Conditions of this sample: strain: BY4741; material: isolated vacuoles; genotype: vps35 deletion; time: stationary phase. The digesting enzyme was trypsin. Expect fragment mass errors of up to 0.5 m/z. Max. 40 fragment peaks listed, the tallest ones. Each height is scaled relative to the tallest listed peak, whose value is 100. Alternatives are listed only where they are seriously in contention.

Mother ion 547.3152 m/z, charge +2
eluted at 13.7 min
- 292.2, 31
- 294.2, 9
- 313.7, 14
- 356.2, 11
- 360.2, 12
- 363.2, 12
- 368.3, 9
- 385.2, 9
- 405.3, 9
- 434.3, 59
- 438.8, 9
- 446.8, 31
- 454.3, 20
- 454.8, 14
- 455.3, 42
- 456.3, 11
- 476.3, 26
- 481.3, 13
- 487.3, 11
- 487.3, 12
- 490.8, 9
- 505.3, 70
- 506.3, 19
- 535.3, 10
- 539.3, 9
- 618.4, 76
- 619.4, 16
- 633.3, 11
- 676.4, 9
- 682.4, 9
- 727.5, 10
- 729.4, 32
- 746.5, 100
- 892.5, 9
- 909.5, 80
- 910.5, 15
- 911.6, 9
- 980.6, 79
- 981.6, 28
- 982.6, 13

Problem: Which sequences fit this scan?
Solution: IAYQLATSVK
Match confidence: 99%

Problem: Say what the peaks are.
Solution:
* 746.5 = y7
* 909.5 = y8
* 980.6 = y9
* 618.4 = y6
* 505.3 = y5
* 434.3 = y4
* 455.3 = y8(2+)
* 729.4 = y7-NH3
* 981.6 = y9 13C
* 476.3 = b4
* 506.3 = y5 13C
* 619.4 = y6 13C
* 910.5 = y8 13C
* 487.3 = y5-H2O
* 892.5 = y8-NH3
* 490.8 = y9(2+)

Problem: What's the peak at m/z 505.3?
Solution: The ion observed at m/z 505.3 is y5. It represents the last 5 residues (ATSVK), charge 1+.